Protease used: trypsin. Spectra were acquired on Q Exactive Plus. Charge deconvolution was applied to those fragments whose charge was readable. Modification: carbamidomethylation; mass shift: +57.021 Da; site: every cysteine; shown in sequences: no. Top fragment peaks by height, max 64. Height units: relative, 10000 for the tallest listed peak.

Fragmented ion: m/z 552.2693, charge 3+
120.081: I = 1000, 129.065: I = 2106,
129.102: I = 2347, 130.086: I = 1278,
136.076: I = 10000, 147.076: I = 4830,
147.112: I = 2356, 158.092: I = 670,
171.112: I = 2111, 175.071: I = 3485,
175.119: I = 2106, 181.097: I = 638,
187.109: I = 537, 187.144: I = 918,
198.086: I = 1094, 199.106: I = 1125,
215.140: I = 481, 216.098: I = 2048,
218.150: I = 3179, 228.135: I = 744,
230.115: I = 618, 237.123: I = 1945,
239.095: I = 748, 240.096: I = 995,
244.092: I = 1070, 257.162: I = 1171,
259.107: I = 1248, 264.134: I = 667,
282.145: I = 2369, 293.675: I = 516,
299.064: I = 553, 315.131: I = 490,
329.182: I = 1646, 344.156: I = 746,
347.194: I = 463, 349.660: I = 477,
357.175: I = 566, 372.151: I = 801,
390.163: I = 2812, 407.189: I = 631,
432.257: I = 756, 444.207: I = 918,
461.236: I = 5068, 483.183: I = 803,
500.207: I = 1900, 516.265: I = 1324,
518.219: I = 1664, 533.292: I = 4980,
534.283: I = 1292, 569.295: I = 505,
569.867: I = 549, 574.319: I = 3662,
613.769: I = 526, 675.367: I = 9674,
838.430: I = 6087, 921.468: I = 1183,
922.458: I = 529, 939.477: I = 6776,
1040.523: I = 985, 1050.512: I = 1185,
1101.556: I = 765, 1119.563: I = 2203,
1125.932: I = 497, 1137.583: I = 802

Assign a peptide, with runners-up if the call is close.
* SSNTQPTTYTLNEAK - 0.99

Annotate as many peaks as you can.
| m/z | ion |
|---|---|
| 129.10 | y1-H2O |
| 130.09 | y1-NH3 |
| 136.08 | Y immonium |
| 147.08 | a2 |
| 147.11 | y1 |
| 171.11 | int(PT-CO) |
| 175.07 | b2 |
| 181.10 | int(PT-H2O) |
| 187.14 | int(TL-CO) |
| 198.09 | int(NT-H2O) |
| 199.11 | int(PT) |
| 215.14 | int(TL) |
| 216.10 | int(NT) |
| 218.15 | y2 |
| 228.14 | int(LN) |
| 230.12 | int(TQ) |
| 244.09 | int(NE) |
| 315.13 | int(NEA) |
| 329.18 | y3-H2O |
| 344.16 | int(NTQ) |
| 347.19 | y3 |
| 357.18 | int(LNE) |
| 372.15 | b4-H2O |
| 390.16 | b4 |
| 444.21 | y4-NH3 |
| 461.24 | y4 |
| 500.21 | b5-H2O |
| 518.22 | b5 |
| 569.30 | y10^2+ |
| 574.32 | y5 |
| 675.37 | y6 |
| 838.43 | y7 |
| 921.47 | y8-H2O |
| 922.46 | y8-NH3 |
| 939.48 | y8 |
| 1040.52 | y9 |
| 1119.56 | y10-H2O |
| 1137.58 | y10 |

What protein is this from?
Dipeptidyl-peptidase-4 (SAMN05444388_101522, A0A1M5GQZ5), residues 432 to 446.